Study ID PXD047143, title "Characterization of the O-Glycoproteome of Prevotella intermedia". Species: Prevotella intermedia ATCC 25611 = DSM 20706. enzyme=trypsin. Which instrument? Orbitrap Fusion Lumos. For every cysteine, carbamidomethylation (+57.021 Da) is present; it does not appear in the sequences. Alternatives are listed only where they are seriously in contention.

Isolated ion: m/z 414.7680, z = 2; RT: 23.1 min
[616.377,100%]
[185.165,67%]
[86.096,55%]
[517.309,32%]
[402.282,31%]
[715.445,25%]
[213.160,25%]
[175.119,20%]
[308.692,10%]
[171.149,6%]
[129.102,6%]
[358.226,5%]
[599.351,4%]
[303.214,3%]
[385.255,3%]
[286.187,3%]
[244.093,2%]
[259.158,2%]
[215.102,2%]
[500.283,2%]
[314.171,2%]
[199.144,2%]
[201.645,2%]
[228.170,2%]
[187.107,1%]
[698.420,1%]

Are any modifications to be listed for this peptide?
No, none.

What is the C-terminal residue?
The residue is arginine (R).

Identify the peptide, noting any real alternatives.
IVVDVKR 99%

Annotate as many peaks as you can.
imm. L/I at 86.096; int. VV-CO at 171.149; y1 at 175.119; a2 at 185.165; int. VD-CO at 187.107; int. VV at 199.144; b2 at 213.160; int. VD at 215.102; int. VK at 228.170; y4++ at 259.158; y2-NH3 at 286.187; y2 at 303.214; y5++ at 308.692; int. VVD at 314.171; y6++ at 358.226; y3-NH3 at 385.255; y3 at 402.282; y4-NH3 at 500.283; y4 at 517.309; y5-NH3 at 599.351; y5 at 616.377; y6-NH3 at 698.420; y6 at 715.445

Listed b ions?
b2.

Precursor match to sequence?
m/z (calc) = 414.7687; error = -1.7 ppm.

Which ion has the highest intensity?
m/z 616.377 is identified as y5, representing the last 5 residues (VDVKR), charge 1+.

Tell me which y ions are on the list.
y1, y2, y3, y4, y5 and y6.